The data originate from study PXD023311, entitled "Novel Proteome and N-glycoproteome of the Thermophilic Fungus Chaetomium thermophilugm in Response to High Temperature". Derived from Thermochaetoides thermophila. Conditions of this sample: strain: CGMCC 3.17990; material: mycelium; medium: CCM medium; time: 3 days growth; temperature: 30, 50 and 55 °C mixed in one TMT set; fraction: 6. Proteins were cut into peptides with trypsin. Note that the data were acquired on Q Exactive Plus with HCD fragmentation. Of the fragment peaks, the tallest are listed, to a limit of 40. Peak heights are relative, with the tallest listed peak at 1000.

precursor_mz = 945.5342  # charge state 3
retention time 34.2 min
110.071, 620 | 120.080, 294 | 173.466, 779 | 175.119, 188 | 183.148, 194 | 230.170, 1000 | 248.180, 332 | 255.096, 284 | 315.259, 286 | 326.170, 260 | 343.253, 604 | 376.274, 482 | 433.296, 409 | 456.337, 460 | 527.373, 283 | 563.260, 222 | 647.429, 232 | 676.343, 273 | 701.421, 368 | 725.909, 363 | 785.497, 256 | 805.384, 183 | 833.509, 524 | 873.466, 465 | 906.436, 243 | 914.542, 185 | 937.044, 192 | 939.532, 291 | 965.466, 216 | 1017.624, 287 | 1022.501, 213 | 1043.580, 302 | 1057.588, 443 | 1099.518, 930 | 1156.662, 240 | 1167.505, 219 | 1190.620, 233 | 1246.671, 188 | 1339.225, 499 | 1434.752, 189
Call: [+229.1629]-ILSLEEELIDATTEEGK[+229.1629]EK[+229.1629], 90%
PTMs: a TMT 6/10/11-plex tag on the N-terminus, a TMT 6/10/11-plex tag on K17 and a TMT 6/10/11-plex tag on K19; Molecular formula: C116[13C]12H215N24[15N]3O43; Calculated monoisotopic mass: 2833.5781 Da; Precursor error: +1.0 ppm; Intensity explained: 33%; Backbone bonds with an ion: 8 of 18; Protein: Hsp90 chaperone protein kinase-targeting subunit (CTHT_0026190, G0S6B8); Protein positions: 453-471; Protein's organism: Chaetomium thermophilum; Observed mass: 2833.581 Da; Cleavage: one end was not made by the enzyme; Residues whose order the peaks leave open: S3-E5, I9-D10, A11-E18
What each peak is:
y1 376.274
y9(2+) 725.909
y18(2+) 1246.671
b1 343.253
b2 456.337
b5 785.497
b6 914.542
b7 1043.580
b8 1156.662
a1 315.259
p-H2O(3+) 939.532
tag ion 230.170